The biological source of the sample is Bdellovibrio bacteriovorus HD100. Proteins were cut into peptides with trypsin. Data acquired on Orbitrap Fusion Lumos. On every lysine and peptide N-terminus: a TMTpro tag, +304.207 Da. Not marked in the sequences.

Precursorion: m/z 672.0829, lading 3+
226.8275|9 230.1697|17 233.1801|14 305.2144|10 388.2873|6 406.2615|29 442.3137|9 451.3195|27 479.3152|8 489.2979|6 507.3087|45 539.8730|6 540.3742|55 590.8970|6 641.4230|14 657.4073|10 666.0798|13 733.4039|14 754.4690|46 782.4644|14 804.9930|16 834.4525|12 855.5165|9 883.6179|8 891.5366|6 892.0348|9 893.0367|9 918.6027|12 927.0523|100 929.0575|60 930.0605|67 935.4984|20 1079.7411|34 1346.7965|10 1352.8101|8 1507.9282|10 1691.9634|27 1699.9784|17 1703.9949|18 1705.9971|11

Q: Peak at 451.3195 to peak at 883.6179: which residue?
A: The spacing comes out at 432.2984. That corresponds to lysine (K) with a TMTpro tag, residue mass 432.3021.

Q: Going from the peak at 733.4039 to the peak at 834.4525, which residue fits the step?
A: The separation is 101.0486, consistent with threonine (T) at residue mass 101.0477.

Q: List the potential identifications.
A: TTPETTPVKK
Posterior probability: 0.99

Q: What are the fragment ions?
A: y4²⁺ at 540.37; y8²⁺ at 754.47; b2 at 507.31; y4 at 1079.74; b1 at 406.26; y1 at 451.32; b6 at 935.50; y9²⁺ at 804.99; b4 at 733.40; y6²⁺ at 641.42; b9²⁺ at 782.46; p-H2O³⁺ at 666.08; b5 at 834.45; intact tag at 305.21; y8 at 1507.93; y2²⁺ at 442.31; y2 at 883.62; a2 at 479.32; y5²⁺ at 590.90; b2-H2O at 489.30

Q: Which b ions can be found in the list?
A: b1, b2, b4, b5, b6 and b9.

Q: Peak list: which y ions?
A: y1, y2, y4, y5, y6, y8 and y9.